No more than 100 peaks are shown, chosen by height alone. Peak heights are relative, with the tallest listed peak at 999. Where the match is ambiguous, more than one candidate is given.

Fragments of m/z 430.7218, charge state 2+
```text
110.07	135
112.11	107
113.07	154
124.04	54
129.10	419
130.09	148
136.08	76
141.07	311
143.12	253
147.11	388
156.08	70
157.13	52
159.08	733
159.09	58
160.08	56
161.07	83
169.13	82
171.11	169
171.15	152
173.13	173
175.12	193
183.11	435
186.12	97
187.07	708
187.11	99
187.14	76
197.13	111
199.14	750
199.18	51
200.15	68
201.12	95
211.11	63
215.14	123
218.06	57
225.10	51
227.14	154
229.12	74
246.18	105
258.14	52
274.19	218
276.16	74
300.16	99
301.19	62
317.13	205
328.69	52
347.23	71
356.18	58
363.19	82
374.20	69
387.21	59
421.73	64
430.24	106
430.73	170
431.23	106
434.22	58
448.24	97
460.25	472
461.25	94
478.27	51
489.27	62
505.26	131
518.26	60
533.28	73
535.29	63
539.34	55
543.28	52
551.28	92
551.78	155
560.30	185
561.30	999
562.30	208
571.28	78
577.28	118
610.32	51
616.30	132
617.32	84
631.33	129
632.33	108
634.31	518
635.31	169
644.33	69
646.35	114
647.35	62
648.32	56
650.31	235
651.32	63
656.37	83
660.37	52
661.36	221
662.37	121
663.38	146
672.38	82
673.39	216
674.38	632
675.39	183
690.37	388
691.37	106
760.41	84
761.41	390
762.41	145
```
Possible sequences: {"[Delta:H(2)C(2)]-SLEAASEK": "75%"}
Observed mass: 859.429 Da
Fragment ions: y_1-H2O+ = 129.10 | y_1-NH3+ = 130.09 | y_1+ = 147.11 | a_2+ = 199.14 | b_2+ = 227.14 | y_2-H2O+ = 258.14 | y_2+ = 276.16 | b_3+ = 356.18 | y_3+ = 363.19 | y_7++ = 374.20 | parent-H2O++ = 421.73 | y_4+ = 434.22 | y_5+ = 505.26 | y_6-H2O+ = 616.30 | y_6+ = 634.31 | y_6+ 13C = 635.31

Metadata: Organism(s): Mus musculus. Experimental condition: material: primary myoblasts; genotype: floxed control (Tnf flox); time: 2 days differentiation; extract: nuclear protein fraction. Proteins were subjected to digestion with trypsin. Instrument: Orbitrap Exploris 480; fragmentation: HCD.